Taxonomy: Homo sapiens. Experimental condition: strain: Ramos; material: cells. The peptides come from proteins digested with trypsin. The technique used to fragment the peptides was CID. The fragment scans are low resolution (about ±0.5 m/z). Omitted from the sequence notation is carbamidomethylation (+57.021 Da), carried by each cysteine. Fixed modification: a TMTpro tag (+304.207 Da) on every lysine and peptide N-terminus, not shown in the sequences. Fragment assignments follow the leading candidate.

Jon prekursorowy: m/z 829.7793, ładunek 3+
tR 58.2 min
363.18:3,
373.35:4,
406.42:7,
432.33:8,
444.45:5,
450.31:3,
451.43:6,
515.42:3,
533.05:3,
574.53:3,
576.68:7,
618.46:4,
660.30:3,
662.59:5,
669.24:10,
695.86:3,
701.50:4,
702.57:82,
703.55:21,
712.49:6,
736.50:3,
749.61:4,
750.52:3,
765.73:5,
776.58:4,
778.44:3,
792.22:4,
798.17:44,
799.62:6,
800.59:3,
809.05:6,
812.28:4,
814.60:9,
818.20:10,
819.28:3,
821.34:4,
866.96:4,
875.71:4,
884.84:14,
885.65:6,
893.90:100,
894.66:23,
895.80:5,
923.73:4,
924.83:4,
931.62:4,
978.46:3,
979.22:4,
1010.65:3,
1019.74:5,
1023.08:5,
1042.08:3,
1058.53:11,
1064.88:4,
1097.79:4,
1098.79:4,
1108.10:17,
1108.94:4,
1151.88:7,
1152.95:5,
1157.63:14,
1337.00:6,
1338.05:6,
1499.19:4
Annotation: 373.35: y3 | 444.45: y4 | 515.42: y5 | 662.59: y6 | 749.61: y7 | 923.73: y9 | 1010.65: y10 | 1097.79: y11 | 669.24: y14(2+) | 712.49: y15(2+) | 893.90: y19(2+) | 406.42: b1 | 574.53: b3 | 702.57: b4 | 799.62: b5 | 1064.88: b8 | 1151.88: b9 | 1058.53: b20(2+) | 884.84: y19-18(2+) | 703.55: b4 iso1 | 800.59: b5 iso1 | 1152.95: b9 iso1
Candidate sequences:
1) TPAQPPPASPAASSSSSFAAVVR: almost certain
PTMs: only the fixed ones; Share of listed intensity explained: 54%; Backbone bonds with an ion: 14 of 22; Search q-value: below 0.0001; Protein: BEN domain-containing protein 4 (BEND4, Q6ZU67); Residues: 115-137; Neutral mass: 2486.316 Da; Order not shown by the fragments: P2-A3, P6-A8, P10-A12, V21-R23